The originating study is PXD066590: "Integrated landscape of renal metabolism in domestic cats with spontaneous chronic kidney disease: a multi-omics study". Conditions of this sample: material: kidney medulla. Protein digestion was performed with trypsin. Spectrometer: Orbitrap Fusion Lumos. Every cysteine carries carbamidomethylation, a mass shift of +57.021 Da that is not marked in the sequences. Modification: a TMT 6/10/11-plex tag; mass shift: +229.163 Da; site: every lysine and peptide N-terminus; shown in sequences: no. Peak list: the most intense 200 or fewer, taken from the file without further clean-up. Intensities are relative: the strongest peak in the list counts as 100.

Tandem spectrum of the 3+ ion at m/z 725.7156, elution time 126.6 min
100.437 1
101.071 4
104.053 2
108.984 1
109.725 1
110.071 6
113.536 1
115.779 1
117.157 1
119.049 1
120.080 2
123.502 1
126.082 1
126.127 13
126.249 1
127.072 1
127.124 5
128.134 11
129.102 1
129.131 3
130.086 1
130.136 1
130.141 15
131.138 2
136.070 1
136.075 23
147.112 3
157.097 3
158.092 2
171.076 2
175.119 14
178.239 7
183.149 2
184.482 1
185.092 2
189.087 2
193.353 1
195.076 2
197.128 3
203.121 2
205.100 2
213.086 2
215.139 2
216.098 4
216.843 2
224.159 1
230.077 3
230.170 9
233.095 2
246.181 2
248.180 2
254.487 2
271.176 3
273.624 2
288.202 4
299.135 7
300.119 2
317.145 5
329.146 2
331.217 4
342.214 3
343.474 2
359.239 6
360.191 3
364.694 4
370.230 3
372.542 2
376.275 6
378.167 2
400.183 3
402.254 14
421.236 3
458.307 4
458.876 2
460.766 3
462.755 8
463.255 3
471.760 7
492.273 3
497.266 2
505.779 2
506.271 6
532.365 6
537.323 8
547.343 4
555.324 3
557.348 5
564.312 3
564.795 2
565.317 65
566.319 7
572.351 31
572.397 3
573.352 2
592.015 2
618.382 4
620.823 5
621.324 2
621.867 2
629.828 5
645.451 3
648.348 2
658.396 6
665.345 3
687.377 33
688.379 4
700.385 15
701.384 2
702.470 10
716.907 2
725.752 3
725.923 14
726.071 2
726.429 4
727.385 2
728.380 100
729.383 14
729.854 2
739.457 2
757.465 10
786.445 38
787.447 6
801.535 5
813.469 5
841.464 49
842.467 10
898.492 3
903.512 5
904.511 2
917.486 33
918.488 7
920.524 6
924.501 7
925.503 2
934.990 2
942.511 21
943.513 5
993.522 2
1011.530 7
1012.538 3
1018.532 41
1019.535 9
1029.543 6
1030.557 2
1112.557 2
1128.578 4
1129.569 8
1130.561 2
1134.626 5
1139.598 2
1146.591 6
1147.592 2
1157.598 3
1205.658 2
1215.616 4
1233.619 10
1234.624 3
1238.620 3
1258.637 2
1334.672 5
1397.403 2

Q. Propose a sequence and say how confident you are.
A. TAYYLTSQTMVDNVALR
Conf.: confident, 99%

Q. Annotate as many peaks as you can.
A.
* 175.119 = y(1)
* 288.202 = y(2)
* 359.239 = y(3)
* 458.307 = y(4)
* 572.351 = y(5)
* 687.377 = y(6)
* 786.445 = y(7)
* 917.486 = y(8)
* 1018.532 = y(9)
* 1146.591 = y(10)
* 1233.619 = y(11)
* 1334.672 = y(12)
* 331.217 = b(1)
* 402.254 = b(2)
* 565.317 = b(3)
* 728.380 = b(4)
* 841.464 = b(5)
* 942.511 = b(6)
* 1029.543 = b(7)
* 1157.598 = b(8)
* 158.092 = y(1)-NH3
* 271.176 = y(2)-NH3
* 342.214 = y(3)-NH3
* 555.324 = y(5)-NH3
* 1128.578 = y(10)-H2O
* 1129.569 = y(10)-NH3
* 564.795 = y(10)-H2O^2
* 1215.616 = y(11)-H2O
* 924.501 = b(6)-H2O
* 1011.530 = b(7)-H2O
* 1139.598 = b(8)-H2O
* 537.323 = a(3)
* 700.385 = a(4)
* 813.469 = a(5)
* 171.076 = int(TS-H2O)
* 189.087 = int(TS)
* 197.128 = int(LT-H2O)
* 205.100 = int(TM-CO)
* 215.139 = int(LT)
* 216.098 = int(SQ)
* 230.077 = int(DN)
* 233.095 = int(TM)
* 299.135 = int(TSQ-H2O)
* 317.145 = int(TSQ)
* 329.146 = int(VDN)
* 400.183 = int(DNVA)
* 101.071 = Q immonium
* 104.053 = M immonium
* 136.075 = Y immonium
* 230.170 = tag ion
* 126.127 = reporter
* 127.124 = reporter
* 128.134 = reporter
* 129.131 = reporter
* 130.136 = reporter
* 130.141 = reporter
* 131.138 = reporter
* 566.319 = b(3) 13C
* 573.352 = y(5) 13C
* 688.379 = y(6) 13C
* 701.384 = a(4) 13C
* 729.383 = b(4) 13C
* 787.447 = y(7) 13C
* 842.467 = b(5) 13C
* 918.488 = y(8) 13C
* 925.503 = b(6)-H2O 13C
* 943.513 = b(6) 13C
* 1012.538 = b(7)-H2O 13C
* 1019.535 = y(9) 13C
* 1147.592 = y(10) 13C
* 1234.624 = y(11) 13C

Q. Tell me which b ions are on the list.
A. b1, b2, b3, b4, b5, b6, b7 and b8.

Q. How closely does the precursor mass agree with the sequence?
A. The m/z should be 725.7154 in theory, so the error is +0.2 ppm.

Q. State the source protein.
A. Enoyl-CoA hydratase domain-containing protein 3, mitochondrial (ECHDC3, A0ABI7XWY7), residues 256 to 272.

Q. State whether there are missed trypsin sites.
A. No.